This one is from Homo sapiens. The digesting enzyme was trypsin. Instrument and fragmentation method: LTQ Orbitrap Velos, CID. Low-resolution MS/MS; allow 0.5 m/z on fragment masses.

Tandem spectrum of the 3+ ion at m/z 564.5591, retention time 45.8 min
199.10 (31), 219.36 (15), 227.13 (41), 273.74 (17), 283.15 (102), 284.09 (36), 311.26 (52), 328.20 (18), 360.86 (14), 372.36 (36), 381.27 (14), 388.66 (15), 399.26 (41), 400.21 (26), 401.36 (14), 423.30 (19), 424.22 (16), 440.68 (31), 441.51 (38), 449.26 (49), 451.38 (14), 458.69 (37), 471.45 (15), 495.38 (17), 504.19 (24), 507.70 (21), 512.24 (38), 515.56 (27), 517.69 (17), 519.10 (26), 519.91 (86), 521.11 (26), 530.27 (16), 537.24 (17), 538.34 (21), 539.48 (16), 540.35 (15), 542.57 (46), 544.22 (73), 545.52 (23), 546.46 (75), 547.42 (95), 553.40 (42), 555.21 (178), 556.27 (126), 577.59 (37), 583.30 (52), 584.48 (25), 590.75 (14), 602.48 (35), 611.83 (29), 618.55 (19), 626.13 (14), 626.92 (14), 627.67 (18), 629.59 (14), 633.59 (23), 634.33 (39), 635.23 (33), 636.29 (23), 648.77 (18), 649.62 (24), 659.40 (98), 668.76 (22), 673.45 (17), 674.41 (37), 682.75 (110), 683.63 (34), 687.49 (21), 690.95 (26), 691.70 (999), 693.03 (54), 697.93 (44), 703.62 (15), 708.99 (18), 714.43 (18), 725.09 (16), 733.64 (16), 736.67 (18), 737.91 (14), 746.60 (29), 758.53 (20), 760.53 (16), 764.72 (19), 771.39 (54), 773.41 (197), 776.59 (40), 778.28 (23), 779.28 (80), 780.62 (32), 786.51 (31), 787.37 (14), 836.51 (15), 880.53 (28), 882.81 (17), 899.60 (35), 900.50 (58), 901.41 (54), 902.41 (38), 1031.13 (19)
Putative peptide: FYNNDFDDDFSHR - likely
Ion assignments: 399.26 (y3); 546.46 (y4); 776.59 (y6); 519.91 (y8++); 577.59 (y9++); 634.33 (y10++); 691.70 (y11++); 311.26 (b2); 283.15 (a2)